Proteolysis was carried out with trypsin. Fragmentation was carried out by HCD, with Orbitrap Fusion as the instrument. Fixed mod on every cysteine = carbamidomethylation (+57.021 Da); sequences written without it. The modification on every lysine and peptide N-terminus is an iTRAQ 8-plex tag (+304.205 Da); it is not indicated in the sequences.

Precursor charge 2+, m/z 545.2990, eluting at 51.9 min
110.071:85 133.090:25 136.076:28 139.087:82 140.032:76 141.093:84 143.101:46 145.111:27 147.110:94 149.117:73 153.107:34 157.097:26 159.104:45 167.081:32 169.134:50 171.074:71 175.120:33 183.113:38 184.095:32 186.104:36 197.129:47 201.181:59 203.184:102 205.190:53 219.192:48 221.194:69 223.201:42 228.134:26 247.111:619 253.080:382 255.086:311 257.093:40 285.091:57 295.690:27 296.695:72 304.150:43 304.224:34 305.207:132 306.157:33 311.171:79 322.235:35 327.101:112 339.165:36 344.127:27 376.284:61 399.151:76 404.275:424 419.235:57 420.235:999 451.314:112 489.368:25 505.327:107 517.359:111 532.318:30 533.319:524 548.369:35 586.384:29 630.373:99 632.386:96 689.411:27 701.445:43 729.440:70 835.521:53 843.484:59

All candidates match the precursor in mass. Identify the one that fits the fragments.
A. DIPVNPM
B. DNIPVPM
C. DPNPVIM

Select A (DIPVNPM). Count of matched b and y ions: 6 for A, 3 for B and 1 for C.

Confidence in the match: strong
Fragment matches:
247.111	y2
420.235	b1
533.319	b2
630.373	b3
729.440	b4
843.484	b5
344.127	y3-17
505.327	a2
701.445	a4
311.171	internal PVN